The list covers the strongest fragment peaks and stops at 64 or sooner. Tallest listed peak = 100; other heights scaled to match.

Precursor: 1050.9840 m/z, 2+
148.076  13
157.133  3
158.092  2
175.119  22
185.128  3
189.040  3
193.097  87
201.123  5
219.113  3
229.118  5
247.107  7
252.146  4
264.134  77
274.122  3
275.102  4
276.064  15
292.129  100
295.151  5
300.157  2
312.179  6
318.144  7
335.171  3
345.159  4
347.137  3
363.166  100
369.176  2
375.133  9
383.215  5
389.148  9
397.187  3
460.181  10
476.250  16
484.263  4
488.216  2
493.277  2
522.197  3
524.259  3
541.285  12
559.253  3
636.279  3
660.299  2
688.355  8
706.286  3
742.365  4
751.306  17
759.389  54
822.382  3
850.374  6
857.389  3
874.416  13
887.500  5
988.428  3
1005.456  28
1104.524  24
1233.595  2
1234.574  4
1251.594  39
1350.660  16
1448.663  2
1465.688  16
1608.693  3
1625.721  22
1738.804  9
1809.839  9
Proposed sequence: [+57.0215]-YAALC[+57.0215]DVFVMDAFGTAHR [0.75]
Observed mass: 2099.953 Da
Peak assignments: 157.133 int(AL-CO); 158.092 y1-NH3; 175.119 y1; 185.128 int(AL); 193.097 a1; 219.113 int(AF); 264.134 a2; 274.122 b2-H2O; 276.064 int(C[+57.0215]D); 292.129 b2; 295.151 y2-NH3; 312.179 y2; 335.171 a3; 345.159 b3-H2O; 363.166 b3; 375.133 int(C[+57.0215]DV); 383.215 y3; 389.148 int(LC[+57.0215]D); 476.250 b4; 484.263 y4; 488.216 int(LC[+57.0215]DV); 524.259 y5-NH3; 541.285 y5; 636.279 b5; 688.355 y6; 742.365 y7-NH3; 751.306 b6; 759.389 y7; 822.382 a7; 850.374 b7; 857.389 y8-NH3; 874.416 y8; 988.428 y9-NH3; 1005.456 y9; 1104.524 y10; 1234.574 y11-NH3; 1251.594 y11; 1350.660 y12; 1448.663 y13-NH3; 1465.688 y13; 1608.693 y14-NH3; 1625.721 y14; 1738.804 y15; 1809.839 y16

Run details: The sample originates from Escherichia coli. Digestion: trypsin. The measurements used Q Exactive as the mass spectrometer and HCD for fragmentation.